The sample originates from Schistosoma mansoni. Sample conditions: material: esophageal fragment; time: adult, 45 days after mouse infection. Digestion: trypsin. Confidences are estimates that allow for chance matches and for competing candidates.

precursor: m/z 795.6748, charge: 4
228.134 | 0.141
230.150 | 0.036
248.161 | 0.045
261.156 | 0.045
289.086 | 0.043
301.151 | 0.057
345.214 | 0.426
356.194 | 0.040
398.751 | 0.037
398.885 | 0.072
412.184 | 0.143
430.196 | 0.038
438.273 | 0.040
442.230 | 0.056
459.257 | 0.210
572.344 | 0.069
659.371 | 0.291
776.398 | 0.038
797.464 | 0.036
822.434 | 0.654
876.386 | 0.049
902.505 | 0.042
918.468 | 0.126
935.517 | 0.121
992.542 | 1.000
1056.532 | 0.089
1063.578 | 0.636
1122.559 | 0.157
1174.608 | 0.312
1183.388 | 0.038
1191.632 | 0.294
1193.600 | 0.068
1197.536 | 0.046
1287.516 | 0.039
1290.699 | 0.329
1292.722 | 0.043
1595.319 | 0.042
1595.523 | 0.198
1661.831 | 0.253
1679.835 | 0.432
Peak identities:
228.134 → internal NL
230.150 → y2-H2O
248.161 → y2
301.151 → b4
345.214 → y3
356.194 → internal VQAG
412.184 → b5-H2O
430.196 → b5
438.273 → internal QPIV
442.230 → y4-NH3
459.257 → y4
572.344 → y5
659.371 → y6
776.398 → b16 2+
822.434 → y7
935.517 → y8
992.542 → y9
1056.532 → b11
1063.578 → y10
1174.608 → y11-NH3
1191.632 → y11
1193.600 → b12
1290.699 → y12
1661.831 → b17-H2O
1679.835 → b17
Hits: {"GAATEKPSSNLHTIGSQPIVQAGIYSLNPTK": "99%"}
Modifications: none; Molecular formula: C139H227N39O46; Calculated monoisotopic mass: 3178.6622 Da; Mass error: +2.5 ppm; Share of listed intensity explained: 85%; Backbone bonds with an ion: 17 of 30; Precursor neutral mass: 3178.670 Da; Stretches of unproven order: G1-T4, K6-L11, T13-S16, P18-I19, T30-K31